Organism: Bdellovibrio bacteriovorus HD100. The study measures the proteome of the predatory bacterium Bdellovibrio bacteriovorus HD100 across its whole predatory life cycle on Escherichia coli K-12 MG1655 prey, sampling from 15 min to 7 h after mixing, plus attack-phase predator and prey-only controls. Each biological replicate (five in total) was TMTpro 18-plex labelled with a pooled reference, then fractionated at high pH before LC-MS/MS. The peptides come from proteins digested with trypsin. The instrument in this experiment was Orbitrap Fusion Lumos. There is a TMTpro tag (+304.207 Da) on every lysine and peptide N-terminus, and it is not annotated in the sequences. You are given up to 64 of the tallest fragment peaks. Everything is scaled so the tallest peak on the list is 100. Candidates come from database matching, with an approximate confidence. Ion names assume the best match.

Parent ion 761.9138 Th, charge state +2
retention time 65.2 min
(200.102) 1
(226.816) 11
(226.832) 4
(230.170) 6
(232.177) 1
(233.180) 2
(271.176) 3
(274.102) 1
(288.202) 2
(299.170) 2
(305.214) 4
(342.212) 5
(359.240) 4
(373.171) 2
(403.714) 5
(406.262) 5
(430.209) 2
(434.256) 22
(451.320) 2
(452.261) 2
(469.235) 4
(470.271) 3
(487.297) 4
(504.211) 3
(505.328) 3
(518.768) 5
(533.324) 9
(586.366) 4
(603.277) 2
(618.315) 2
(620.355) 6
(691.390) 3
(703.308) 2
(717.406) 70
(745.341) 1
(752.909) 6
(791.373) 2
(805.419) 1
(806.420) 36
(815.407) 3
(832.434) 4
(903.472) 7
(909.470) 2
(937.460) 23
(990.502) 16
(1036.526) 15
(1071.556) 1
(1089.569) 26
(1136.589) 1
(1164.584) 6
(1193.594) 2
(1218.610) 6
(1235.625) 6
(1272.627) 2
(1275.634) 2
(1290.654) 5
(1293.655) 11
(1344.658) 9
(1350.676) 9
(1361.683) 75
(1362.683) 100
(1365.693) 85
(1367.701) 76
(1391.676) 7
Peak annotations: 288.202 [y2 +LR]; 359.240 [y3 +A]; 487.297 [y4 +Q]; 586.366 [y5 +V]; 717.406 [y6 +M]; 832.434 [y7 +D]; 903.472 [y8 +A]; 990.502 [y9 +S]; 1089.569 [y10 +V]; 434.256 [b1 +E]; 533.324 [b2 +V]; 620.355 [b3 +S]; 691.390 [b4 +A]; 806.420 [b5 +D]; 937.460 [b6 +M]; 1036.526 [b7 +V]; 1164.584 [b8 +Q]; 1235.625 [b9 +A]; 271.176 [y2-NH3]; 342.212 [y3-NH3]; 470.271 [y4-NH3]; 815.407 [y7-NH3]; 1071.556 [y10-H2O]; 406.262 [a1]; 505.328 [a2]; 909.470 [a6]; 1136.589 [a8]; 752.909 [precursor-H2O²⁺]; 274.102 [int. SAD]; 299.170 [int. VQA]; 373.171 [int. VSAD]; 430.209 [int. MVQA]; 305.214 [whole tag]
Call: EVSADMVQALR 0.99
Mods: only the fixed ones; Matched intensity: 41%; Bond coverage: 9 of 10; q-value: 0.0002; Protein: Selenide, water dikinase (selD, Q6MK42); Species: Bdellovibrio bacteriovorus; Order not fixed by the main ion series: L10-R11